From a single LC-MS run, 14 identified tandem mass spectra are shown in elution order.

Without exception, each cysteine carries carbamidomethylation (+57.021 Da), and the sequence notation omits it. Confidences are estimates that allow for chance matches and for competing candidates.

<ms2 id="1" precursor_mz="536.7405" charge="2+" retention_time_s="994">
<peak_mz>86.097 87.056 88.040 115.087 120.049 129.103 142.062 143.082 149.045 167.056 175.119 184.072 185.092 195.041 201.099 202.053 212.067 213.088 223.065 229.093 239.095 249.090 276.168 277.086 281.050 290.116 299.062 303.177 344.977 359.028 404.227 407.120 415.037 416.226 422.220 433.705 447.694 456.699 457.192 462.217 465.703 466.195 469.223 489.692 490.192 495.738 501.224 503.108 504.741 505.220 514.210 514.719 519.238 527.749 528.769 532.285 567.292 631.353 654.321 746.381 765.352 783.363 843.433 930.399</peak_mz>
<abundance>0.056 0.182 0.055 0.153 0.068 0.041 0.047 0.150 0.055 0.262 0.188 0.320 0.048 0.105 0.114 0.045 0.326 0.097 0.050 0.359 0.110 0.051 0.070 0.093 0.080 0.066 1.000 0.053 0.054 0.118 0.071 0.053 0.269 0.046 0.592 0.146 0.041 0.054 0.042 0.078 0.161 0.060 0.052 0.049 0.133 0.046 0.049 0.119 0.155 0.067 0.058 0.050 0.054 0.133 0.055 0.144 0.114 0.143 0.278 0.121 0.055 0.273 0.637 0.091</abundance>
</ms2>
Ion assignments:
  175.12 y1
  303.18 y2
  567.29 y4
  654.32 y5
  783.36 y6
  930.40 y7
  465.70 y7(2+)
  501.22 y8(2+)
  143.08 b2
  290.12 b3
  765.35 y6-18
  433.71 y7-64(2+)
  456.70 y7-18(2+)
  457.19 y7-17(2+)
  469.22 y8-64(2+)
  115.09 a2
  504.74 precursor-64(2+)
Ranked matches:
1. AAM[Oxidation]ESTYQR (prob. 0.99)

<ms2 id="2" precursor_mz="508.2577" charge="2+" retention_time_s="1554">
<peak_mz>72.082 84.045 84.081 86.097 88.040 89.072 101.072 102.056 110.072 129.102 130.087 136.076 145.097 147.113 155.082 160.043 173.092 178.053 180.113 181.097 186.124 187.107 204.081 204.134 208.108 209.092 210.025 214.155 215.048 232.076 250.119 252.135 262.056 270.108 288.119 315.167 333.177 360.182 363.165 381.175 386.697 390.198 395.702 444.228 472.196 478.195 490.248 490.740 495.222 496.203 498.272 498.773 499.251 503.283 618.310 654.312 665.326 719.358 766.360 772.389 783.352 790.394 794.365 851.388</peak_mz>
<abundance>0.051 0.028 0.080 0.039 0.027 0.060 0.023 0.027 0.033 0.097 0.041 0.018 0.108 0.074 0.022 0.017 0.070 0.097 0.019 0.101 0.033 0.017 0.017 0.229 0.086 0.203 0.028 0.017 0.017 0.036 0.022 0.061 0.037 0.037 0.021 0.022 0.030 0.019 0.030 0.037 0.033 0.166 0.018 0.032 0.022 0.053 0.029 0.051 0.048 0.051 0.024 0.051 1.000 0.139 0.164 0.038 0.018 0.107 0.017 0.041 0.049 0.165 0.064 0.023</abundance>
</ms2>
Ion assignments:
  147.11 y1
  204.13 y2
  333.18 y3
  390.20 y4
  503.28 y5
  618.31 y6
  719.36 y7
  360.18 y7(2+)
  790.39 y8
  395.70 y8(2+)
  444.23 y9(2+)
  129.10 y1-18
  130.09 y1-17
  186.12 y2-18
  187.11 y2-17
  315.17 y3-18
  772.39 y8-18
  386.70 y8-18(2+)
  208.11 b2-18
  209.09 b2-17
  381.18 b4-17
  495.22 b5-18
  496.20 b5-17
  665.33 b7-18
  794.37 b8-18
  851.39 b9-18
  101.07 a1
  499.25 precursor-18(2+)
  145.10 internal AT-28
  155.08 internal AT-18
  173.09 internal AT
  270.11 internal ATD-18
  288.12 internal ATD
  84.05 immonium E-18
  84.08 immonium K-17
  86.10 immonium L/I
  88.04 immonium D
  102.06 immonium E
Ranked matches:
1. QPATDLGEGK (prob. 0.99)

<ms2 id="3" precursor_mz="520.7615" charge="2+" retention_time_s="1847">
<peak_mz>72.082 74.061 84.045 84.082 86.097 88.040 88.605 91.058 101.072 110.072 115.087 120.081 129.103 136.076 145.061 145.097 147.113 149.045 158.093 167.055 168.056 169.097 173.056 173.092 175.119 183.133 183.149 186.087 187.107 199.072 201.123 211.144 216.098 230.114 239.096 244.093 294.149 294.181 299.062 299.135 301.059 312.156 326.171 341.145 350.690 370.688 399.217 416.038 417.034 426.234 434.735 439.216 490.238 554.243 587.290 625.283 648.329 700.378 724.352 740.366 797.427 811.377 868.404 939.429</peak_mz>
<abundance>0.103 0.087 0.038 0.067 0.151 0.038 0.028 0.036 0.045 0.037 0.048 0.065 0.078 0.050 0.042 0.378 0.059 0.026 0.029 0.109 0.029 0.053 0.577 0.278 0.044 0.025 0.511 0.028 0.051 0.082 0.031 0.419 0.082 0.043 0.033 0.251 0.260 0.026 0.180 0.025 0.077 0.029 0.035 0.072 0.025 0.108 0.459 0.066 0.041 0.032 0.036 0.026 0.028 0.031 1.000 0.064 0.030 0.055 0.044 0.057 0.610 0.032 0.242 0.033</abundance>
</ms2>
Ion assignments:
  175.12 y1
  490.24 y4
  587.29 y5
  294.15 y5(2+)
  700.38 y6
  350.69 y6(2+)
  797.43 y7
  399.22 y7(2+)
  434.74 y8(2+)
  173.06 b2
  244.09 b3
  341.15 b4
  158.09 y1-17
  88.04 a1
  145.06 a2
  216.10 a3
  169.10 internal AP
  183.15 internal PL-28
  211.14 internal PL
  299.14 internal PNS
  86.10 immonium L/I
Ranked matches:
1. DGAPLPNSNR (prob. 0.99)
Another precursor seems to contribute: TAGSVADYEK, charge 2, m/z 520.75; its peaks: y1 147.11, b2 173.09, b3 230.11, y3 439.22, y4 554.24, y5 625.28, y6 724.35, y8 868.40

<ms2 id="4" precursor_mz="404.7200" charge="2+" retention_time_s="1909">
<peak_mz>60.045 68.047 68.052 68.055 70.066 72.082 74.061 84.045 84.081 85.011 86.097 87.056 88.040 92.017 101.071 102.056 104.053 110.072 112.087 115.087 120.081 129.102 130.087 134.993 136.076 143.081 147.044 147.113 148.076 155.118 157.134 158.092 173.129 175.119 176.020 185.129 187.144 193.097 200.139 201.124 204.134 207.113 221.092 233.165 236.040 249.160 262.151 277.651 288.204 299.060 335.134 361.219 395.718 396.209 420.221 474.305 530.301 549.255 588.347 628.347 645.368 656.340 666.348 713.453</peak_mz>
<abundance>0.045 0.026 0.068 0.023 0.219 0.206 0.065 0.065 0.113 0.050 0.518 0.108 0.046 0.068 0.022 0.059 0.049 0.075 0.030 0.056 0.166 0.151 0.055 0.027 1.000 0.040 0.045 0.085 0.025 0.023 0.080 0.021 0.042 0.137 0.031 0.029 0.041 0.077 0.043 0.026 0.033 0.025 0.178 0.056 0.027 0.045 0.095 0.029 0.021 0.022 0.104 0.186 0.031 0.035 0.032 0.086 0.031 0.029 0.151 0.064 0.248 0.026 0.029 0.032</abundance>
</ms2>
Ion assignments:
  175.12 y1
  262.15 y2
  361.22 y3
  474.31 y4
  588.35 y5
  645.37 y6
  221.09 b2
  335.13 b3
  158.09 y1-17
  628.35 y6-17
  193.10 a2
  395.72 precursor-18(2+)
  396.21 precursor-17(2+)
  60.05 immonium S
  72.08 immonium V
  86.10 immonium L/I
  87.06 immonium N
  112.09 immonium R-17
  136.08 immonium Y
Ranked matches:
1. YGNIVSR (prob. 0.99)

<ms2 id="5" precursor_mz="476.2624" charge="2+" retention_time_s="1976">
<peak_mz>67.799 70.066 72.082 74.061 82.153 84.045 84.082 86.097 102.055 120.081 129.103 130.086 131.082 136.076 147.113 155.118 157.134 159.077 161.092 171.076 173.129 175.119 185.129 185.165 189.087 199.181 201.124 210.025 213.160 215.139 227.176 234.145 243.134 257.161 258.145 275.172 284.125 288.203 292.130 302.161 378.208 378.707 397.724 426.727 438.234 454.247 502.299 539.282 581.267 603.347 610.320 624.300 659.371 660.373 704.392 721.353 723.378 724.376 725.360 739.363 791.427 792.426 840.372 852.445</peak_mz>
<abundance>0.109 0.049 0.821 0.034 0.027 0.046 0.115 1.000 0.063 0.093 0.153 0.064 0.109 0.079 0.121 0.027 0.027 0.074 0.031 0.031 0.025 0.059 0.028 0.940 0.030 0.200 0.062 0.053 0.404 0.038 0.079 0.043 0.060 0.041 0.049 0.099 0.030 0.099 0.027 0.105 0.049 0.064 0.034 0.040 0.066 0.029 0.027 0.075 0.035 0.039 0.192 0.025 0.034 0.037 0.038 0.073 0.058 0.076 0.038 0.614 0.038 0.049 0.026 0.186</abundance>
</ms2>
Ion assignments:
  147.11 y1
  275.17 y2
  438.23 y3
  539.28 y4
  610.32 y5
  739.36 y6
  852.45 y7
  426.73 y7(2+)
  213.16 b2
  129.10 y1-18
  130.09 y1-17
  257.16 y2-18
  258.15 y2-17
  721.35 y6-18
  185.17 a2
  215.14 internal LE-28
  243.13 internal LE
  292.13 internal YQ
  72.08 immonium V
  74.06 immonium T
  84.05 immonium E-18
  84.08 immonium K-17
  86.10 immonium L/I
  102.06 immonium E
  136.08 immonium Y
Ranked matches:
1. VLEATYQK (prob. 0.99)

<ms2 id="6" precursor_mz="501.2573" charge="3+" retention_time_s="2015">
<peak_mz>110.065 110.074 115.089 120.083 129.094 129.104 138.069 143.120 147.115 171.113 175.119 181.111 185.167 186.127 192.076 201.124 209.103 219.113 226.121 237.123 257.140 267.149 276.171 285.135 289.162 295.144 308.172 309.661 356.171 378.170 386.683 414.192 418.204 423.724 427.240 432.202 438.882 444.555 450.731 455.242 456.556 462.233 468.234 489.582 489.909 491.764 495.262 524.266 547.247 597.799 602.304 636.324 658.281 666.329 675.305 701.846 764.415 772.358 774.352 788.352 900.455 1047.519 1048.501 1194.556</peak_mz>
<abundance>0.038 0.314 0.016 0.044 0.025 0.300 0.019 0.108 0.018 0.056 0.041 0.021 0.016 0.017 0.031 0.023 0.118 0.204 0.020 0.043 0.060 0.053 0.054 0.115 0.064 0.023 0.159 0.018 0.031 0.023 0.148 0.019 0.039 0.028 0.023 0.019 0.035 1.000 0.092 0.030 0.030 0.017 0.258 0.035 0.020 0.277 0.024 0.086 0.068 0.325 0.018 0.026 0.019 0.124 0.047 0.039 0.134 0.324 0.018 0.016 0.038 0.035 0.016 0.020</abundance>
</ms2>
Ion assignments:
  175.12 y1
  289.16 y2
  418.20 y3
  547.25 y4
  675.31 y5
  772.36 y6
  386.68 y6(2+)
  900.46 y7
  450.73 y7(2+)
  1047.52 y8
  524.27 y8(2+)
  597.80 y9(2+)
  666.33 y10(2+)
  444.56 y10(3+)
  701.85 y11(2+)
  468.23 y11(3+)
  171.11 b2
  308.17 b3
  455.24 b4
  602.30 b5
  658.28 y5-17
  378.17 y6-17(2+)
  143.12 a2
  209.10 internal AH
  226.12 internal PQ
  257.14 internal HF-28
  267.15 internal FF-28
  276.17 internal FK
  285.14 internal HF
  295.14 internal FF
  356.17 internal AHF
  432.20 internal HFF
  110.07 immonium H
  120.08 immonium F
Ranked matches:
1. VAHFFKPQEENR (prob. 0.99)

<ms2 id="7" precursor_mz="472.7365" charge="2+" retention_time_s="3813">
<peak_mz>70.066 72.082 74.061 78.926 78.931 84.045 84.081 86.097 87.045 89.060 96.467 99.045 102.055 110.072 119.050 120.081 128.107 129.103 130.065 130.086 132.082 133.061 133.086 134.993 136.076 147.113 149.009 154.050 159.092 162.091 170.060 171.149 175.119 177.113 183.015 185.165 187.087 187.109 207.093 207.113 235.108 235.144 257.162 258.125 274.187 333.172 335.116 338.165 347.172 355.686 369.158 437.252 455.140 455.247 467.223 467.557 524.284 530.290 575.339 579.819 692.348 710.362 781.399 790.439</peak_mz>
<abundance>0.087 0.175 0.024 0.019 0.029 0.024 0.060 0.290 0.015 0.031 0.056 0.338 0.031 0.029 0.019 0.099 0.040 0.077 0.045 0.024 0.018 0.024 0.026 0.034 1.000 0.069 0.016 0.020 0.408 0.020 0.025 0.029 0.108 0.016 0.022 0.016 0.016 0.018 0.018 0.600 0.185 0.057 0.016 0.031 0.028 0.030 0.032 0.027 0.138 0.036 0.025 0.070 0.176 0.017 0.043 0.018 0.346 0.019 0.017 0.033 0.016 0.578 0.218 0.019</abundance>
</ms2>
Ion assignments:
  175.12 y1
  274.19 y2
  437.25 y3
  524.28 y4
  710.36 y5
  355.69 y5(2+)
  781.40 y6
  235.11 b2
  257.16 y2-17
  692.35 y5-18
  347.17 y5-17(2+)
  207.11 a2
  258.13 internal AW
  72.08 immonium V
  136.08 immonium Y
  159.09 immonium W
Ranked matches:
1. YAWSYVR (prob. 0.99)

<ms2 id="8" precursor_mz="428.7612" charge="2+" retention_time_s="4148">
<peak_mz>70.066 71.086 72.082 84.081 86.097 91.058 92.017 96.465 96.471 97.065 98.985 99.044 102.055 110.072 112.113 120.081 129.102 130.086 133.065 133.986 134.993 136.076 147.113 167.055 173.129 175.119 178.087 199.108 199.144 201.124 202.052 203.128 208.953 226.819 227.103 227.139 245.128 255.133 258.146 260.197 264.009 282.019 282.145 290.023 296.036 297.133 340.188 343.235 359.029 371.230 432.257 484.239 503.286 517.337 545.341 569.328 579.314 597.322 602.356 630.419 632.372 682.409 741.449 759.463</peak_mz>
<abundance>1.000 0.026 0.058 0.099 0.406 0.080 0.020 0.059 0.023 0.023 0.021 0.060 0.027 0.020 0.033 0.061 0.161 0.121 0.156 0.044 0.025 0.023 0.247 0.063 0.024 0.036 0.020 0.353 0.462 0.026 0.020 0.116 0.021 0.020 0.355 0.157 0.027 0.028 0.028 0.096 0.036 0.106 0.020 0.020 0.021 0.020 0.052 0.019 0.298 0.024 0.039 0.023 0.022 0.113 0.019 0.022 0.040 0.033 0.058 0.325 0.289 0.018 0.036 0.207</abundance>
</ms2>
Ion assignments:
  147.11 y1
  260.20 y2
  517.34 y5
  630.42 y6
  759.46 y7
  227.10 b2
  340.19 b3
  484.24 b5
  597.32 b6
  129.10 y1-18
  130.09 y1-17
  741.45 y7-18
  371.23 y7-18(2+)
  579.31 b6-18
  199.11 a2
  569.33 a6
  173.13 internal SL-28
  201.12 internal SL
  258.15 internal LGS
  70.07 immonium P
  84.08 immonium K-17
  86.10 immonium L/I
  102.06 immonium E
Ranked matches:
1. PELGSLLK (prob. 0.99)

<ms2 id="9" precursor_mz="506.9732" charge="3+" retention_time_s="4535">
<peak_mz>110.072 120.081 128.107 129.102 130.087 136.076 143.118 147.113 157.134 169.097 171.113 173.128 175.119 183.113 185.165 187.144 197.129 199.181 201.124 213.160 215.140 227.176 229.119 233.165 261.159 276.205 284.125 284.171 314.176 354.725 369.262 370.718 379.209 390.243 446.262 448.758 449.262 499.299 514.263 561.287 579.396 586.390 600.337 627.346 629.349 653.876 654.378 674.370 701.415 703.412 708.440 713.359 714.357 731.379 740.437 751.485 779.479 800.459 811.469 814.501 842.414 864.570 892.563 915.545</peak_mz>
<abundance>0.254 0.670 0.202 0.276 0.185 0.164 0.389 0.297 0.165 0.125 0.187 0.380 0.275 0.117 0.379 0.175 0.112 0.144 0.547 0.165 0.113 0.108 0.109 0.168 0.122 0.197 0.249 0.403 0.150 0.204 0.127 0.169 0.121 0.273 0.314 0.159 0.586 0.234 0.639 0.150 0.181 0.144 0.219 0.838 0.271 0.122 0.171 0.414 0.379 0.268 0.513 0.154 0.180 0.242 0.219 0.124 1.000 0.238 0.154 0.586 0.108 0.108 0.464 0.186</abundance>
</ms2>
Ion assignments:
  147.11 y1
  284.17 y2
  514.26 y4
  627.35 y5
  314.18 y5(2+)
  740.44 y6
  370.72 y6(2+)
  811.47 y7
  653.88 y11(2+)
  703.41 y12(2+)
  213.16 b2
  369.26 b3
  579.40 b5
  708.44 b6
  354.73 b6(2+)
  779.48 b7
  390.24 b7(2+)
  892.56 b8
  129.10 y1-18
  130.09 y1-17
  185.17 a2
  751.49 a7
  864.57 a8
  187.14 internal LT-28
  197.13 internal LT-18
  199.18 internal LL-28
  215.14 internal LT
  227.18 internal LL
  110.07 immonium H
  654.38 y11(2+) isotope
Ranked matches:
1. IVRPLEALLTEHK (prob. 0.99)

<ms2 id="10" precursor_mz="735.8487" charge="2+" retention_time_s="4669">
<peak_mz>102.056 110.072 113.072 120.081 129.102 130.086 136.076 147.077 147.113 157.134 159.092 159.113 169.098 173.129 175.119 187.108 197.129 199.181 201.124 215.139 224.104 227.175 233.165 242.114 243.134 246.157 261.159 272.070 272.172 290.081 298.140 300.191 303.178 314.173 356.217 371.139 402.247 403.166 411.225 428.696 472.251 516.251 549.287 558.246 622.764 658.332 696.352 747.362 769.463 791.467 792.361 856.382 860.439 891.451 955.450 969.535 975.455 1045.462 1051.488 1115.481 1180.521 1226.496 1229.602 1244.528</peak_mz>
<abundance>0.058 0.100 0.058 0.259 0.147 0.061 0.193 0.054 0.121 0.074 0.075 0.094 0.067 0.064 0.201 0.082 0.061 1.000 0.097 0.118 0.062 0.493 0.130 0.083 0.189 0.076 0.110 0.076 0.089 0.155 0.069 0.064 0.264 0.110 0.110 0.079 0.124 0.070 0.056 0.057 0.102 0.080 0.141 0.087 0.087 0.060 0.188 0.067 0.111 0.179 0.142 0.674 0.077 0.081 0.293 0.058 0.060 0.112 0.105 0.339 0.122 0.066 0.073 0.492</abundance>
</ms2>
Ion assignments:
  175.12 y1
  246.16 y2
  303.18 y3
  402.25 y4
  549.29 y5
  696.35 y6
  856.38 y7
  428.70 y7(2+)
  955.45 y8
  1115.48 y9
  558.25 y9(2+)
  1244.53 y10
  622.76 y10(2+)
  227.18 b2
  356.22 b3
  516.25 b4
  891.45 y8-64
  1051.49 y9-64
  1180.52 y10-64
  199.18 a2
  215.14 internal IE-28
  243.13 internal IE
  272.07 internal EC-18
  290.08 internal EC
  403.17 internal IEC
  102.06 immonium E
  120.08 immonium F
Ranked matches:
1. LIECVCFM[Oxidation]VGAR (prob. 0.99)

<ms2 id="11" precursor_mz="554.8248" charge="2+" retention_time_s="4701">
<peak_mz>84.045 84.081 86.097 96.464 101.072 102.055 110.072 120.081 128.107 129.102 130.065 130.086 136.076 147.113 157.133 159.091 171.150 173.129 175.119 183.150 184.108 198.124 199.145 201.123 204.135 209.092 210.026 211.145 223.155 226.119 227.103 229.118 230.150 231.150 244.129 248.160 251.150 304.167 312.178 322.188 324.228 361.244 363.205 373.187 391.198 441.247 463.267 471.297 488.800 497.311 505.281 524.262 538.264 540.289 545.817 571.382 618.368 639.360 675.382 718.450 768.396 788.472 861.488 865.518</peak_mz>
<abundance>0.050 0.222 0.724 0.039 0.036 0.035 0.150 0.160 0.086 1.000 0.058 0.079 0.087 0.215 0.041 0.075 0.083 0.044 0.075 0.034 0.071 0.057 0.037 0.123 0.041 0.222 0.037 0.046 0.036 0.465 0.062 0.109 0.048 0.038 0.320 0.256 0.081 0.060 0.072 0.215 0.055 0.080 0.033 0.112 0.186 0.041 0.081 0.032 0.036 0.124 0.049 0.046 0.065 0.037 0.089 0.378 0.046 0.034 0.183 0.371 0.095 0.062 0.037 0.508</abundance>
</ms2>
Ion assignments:
  147.11 y1
  248.16 y2
  361.24 y3
  571.38 y5
  718.45 y6
  865.52 y7
  497.31 y8(2+)
  244.13 b2
  391.20 b3
  538.26 b4
  861.49 b7
  129.10 y1-18
  130.09 y1-17
  230.15 y2-18
  488.80 y8-17(2+)
  226.12 b2-18
  227.10 b2-17
  373.19 b3-18
  363.21 a3
  545.82 precursor-18(2+)
  183.15 internal PL-28
  211.15 internal PL
  324.23 internal PLI
  471.30 internal FPLI
  505.28 internal FFPL
  84.08 immonium K-17
  86.10 immonium L/I
  120.08 immonium F
Ranked matches:
1. DKFFPLITK (prob. 0.99)

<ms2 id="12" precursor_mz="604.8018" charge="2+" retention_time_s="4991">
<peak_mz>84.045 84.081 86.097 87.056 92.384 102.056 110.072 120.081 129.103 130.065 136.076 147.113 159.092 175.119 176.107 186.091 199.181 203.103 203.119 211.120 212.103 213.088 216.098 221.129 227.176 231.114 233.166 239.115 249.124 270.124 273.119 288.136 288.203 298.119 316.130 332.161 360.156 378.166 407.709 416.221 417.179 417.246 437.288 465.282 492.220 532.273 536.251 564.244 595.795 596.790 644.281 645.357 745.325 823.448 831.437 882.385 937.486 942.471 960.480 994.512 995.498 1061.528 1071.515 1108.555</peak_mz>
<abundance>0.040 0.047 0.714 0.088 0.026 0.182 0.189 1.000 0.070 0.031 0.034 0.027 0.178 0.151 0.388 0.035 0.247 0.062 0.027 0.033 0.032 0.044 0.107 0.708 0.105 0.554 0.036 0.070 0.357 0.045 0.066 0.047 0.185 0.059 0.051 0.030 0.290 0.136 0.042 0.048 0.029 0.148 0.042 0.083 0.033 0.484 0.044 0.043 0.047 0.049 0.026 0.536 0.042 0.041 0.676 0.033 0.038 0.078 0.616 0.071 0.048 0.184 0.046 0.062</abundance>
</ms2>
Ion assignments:
  175.12 y1
  288.20 y2
  417.25 y3
  532.27 y4
  645.36 y5
  831.44 y6
  416.22 y6(2+)
  960.48 y7
  1061.53 y8
  249.12 b2
  378.17 b3
  564.24 b4
  407.71 y6-17(2+)
  942.47 y7-18
  231.11 b2-18
  360.16 b3-18
  221.13 a2
  536.25 a4
  595.80 precursor-18(2+)
  288.14 internal EW-28
  298.12 internal EW-18
  316.13 internal EW
  417.18 internal TEW
  84.05 immonium E-18
  86.10 immonium L/I
  102.06 immonium E
  120.08 immonium F
  159.09 immonium W
Ranked matches:
1. FTEWIDELR (prob. 0.99)

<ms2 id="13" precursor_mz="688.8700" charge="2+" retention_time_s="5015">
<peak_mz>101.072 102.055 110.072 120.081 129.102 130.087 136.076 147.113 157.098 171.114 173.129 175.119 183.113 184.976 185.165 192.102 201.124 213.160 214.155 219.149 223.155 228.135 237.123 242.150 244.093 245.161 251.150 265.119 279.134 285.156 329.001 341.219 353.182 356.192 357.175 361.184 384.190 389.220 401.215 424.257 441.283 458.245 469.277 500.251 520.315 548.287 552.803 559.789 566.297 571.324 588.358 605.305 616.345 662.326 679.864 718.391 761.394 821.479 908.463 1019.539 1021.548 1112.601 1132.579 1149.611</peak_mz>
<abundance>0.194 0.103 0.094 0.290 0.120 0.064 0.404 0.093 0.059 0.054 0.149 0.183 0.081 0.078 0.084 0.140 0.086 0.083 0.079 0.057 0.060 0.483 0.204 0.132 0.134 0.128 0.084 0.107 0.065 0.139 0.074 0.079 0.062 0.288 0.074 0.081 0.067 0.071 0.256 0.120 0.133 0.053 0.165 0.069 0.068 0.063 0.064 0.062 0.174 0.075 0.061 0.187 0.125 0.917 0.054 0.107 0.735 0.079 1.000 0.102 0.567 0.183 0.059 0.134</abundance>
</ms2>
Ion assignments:
  175.12 y1
  401.22 y3
  548.29 y4
  605.31 y5
  662.33 y6
  761.39 y7
  908.46 y8
  1021.55 y9
  1149.61 y10
  228.14 b3
  356.19 b4
  469.28 b5
  616.35 b6
  384.19 y3-17
  1132.58 y10-17
  566.30 y10-18(2+)
  101.07 a2
  441.28 a5
  679.86 precursor-18(2+)
  129.10 internal GV-28
  157.10 internal GV
  214.16 internal QL-28
  242.15 internal QL
  285.16 internal GVQ
  341.22 internal VQL
  389.22 internal QLF
  102.06 immonium E
  120.08 immonium F
Ranked matches:
1. AGVQLFVGGFPER (prob. 0.99)

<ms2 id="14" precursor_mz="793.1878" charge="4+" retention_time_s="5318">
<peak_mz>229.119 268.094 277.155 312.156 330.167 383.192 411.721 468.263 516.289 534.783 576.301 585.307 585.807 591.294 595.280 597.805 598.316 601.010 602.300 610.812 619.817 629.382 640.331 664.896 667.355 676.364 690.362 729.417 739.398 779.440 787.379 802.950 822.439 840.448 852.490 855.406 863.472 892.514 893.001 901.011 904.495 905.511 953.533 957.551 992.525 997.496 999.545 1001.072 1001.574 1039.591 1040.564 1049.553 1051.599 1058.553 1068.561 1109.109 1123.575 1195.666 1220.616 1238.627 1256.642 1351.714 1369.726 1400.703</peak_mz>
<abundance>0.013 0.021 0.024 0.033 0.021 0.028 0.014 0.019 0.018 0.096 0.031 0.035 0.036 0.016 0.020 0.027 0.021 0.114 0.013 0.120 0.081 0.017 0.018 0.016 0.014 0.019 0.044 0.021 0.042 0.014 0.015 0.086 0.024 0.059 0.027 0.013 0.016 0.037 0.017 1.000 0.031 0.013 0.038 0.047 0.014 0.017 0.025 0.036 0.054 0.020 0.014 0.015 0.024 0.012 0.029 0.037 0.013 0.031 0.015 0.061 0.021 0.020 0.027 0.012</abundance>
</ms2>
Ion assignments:
  664.90 y12(2+)
  729.42 y13(2+)
  802.95 y14(2+)
  852.49 y15(2+)
  901.01 y16(2+)
  601.01 y16(3+)
  957.55 y17(2+)
  1001.07 y18(2+)
  1051.60 y19(2+)
  1109.11 y20(2+)
  640.33 b6
  739.40 b7
  840.45 b8
  953.53 b9
  1068.56 b10
  534.78 b10(2+)
  585.31 b11(2+)
  1256.64 b12
  1369.73 b13
  312.16 b6-17(2+)
  822.44 b8-18
  411.72 b8-18(2+)
  468.26 b9-18(2+)
  576.30 b11-18(2+)
  1238.63 b12-18
  619.82 b12-18(2+)
  1351.71 b13-18
  676.36 b13-18(2+)
  1040.56 a10
  229.12 internal EV
  330.17 internal EVT
  585.81 b11(2+) isotope
  1001.57 y18(2+) isotope
Ranked matches:
1. VGPKEEVTLDTSIPVFEQFSGRPLGLVVR (prob. 0.90)

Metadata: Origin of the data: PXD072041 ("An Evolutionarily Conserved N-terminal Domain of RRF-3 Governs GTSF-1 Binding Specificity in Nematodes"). The study covers Caenorhabditis briggsae and Pristionchus pacificus. Sample details: material: whole animals (gravid adults); genotype: wild type; treatment: IgG control (rabbit IgG); time: adult; extract: immunoprecipitation. Digestion was done with trypsin. The mass spectrometer used was Q Exactive Plus, with HCD as the fragmentation method.